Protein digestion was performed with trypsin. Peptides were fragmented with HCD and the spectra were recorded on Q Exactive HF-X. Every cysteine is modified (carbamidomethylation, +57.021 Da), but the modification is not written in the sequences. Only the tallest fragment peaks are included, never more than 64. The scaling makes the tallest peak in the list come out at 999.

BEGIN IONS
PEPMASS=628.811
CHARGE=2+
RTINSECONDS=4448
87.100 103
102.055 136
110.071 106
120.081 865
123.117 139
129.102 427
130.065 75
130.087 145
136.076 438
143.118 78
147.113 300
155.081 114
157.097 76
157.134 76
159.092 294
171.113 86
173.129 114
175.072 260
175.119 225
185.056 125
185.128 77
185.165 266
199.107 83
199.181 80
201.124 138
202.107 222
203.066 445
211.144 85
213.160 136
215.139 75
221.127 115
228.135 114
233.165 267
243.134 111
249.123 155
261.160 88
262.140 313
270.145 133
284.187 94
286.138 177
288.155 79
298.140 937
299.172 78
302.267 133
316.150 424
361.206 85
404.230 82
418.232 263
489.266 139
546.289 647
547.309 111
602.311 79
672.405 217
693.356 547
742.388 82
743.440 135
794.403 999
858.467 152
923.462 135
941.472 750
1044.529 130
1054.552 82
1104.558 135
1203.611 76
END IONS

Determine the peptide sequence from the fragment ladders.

Precursor m/z = 628.811, charge = 2+, neutral mass = 1255.607 Da.

Reading the y ions from the C-terminus, with water plus a proton (19.018) as the start:
y1 147.113: +128.095 = K
y2 262.140: +115.027 = D
y3 361.206: +99.066 = V
y4 418.232: +57.026 = G
y5 489.266: +71.034 = A
y6 546.289: +57.023 = G
y7 693.356: +147.067 = F
y8 794.403: +101.047 = T
y9 941.472: +147.069 = F
y10 1054.552: +113.080 = L/I
Subtract the last y ion from the whole peptide (MH+): 202.06 = a gap (could be A + M, or D + S, in either order)

For the b series, read from the N-terminus and start from a proton (1.007):
b2 203.066: +202.059 = a gap (could be A + M, or D + S, in either order)
b3 316.150: +113.084 = L/I

Putting the steps together: {202.059}LFTFGAGVDK. This is not a full sequence. Read L as L or I.

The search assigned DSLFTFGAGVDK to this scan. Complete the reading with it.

202.059 = DS (calculated 202.059)
The peptide's calculated mass is 1255.608 Da.

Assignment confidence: firm
What each peak is:
120.081 → imm F
129.102 → y1-H2O
130.087 → y1-NH3
147.113 → y1
157.097 → int GV
173.129 → int SL-CO
175.072 → a2
185.056 → b2-H2O
201.124 → int SL
203.066 → b2
221.127 → int FT-CO
228.135 → int AGV
233.165 → int LF-CO
249.123 → int FT
261.160 → int LF
262.140 → y2
288.155 → a3
298.140 → b3-H2O
316.150 → b3
361.206 → y3
418.232 → y4
489.266 → y5
546.289 → y6
693.356 → y7
794.403 → y8
923.462 → y9-H2O
941.472 → y9
1054.552 → y10